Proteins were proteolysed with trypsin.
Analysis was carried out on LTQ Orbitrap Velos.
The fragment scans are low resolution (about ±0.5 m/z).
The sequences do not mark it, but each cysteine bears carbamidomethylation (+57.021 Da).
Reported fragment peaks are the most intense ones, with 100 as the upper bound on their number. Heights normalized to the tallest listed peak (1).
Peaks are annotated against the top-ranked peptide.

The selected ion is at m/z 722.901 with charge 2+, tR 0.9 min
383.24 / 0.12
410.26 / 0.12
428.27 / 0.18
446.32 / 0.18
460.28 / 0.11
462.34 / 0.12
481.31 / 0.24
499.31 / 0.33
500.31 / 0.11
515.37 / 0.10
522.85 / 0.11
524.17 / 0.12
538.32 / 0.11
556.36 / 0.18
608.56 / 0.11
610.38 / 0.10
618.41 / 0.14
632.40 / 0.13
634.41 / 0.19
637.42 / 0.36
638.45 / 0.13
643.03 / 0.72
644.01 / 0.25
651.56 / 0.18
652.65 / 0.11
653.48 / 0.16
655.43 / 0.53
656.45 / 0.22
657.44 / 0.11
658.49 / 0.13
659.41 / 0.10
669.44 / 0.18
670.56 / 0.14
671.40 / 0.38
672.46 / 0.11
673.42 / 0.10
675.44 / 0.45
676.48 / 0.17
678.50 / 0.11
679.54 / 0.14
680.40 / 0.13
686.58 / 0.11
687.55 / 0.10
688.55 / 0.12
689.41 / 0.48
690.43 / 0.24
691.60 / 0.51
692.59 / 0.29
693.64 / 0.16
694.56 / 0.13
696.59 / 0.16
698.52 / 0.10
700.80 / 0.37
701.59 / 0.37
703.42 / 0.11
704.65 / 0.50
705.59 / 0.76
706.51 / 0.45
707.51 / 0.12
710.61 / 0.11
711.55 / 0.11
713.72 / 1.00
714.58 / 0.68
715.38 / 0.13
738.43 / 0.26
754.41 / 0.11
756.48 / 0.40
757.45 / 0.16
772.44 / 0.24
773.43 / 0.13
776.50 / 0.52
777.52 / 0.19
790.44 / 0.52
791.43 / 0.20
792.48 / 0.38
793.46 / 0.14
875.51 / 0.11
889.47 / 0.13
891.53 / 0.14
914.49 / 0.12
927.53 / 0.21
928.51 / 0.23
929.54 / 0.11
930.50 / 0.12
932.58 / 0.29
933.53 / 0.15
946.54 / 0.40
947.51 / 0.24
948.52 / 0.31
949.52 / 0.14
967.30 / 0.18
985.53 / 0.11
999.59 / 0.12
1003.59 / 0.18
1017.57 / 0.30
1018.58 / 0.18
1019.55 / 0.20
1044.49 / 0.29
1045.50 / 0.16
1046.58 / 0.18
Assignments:
y4	460.28
y6	632.40
y7	689.41
y8	790.44
y9	889.47
y10	946.54
y11	1017.57
b5	428.27
b6	499.31
b7	556.36
b8	655.43
b9	756.48
b11	914.49
b12	985.53
y11-H2O	999.59
b5-H2O	410.26
b6-H2O	481.31
b7-H2O	538.32
b8-H2O	637.42
b9-H2O	738.43
precursor-H2O++	713.72
b6 M+1	500.31
b8-H2O M+1	638.45
b8 M+1	656.45
y7 M+1	690.43
b9 M+1	757.45
y8 M+1	791.43
y10 M+1	947.51
y11 M+1	1018.58
Rank 1: AALTAAGVTGTAS[Formyl]VVK
Probability: 85%
Runners-up: anything else 15%
PTMs: formylation on S13
Formula: C62H109N17O22
Calculated mass: 1443.7933 Da
Share of listed intensity explained: 34%
Order not fixed by the main ion series: A1-A5, S13-K16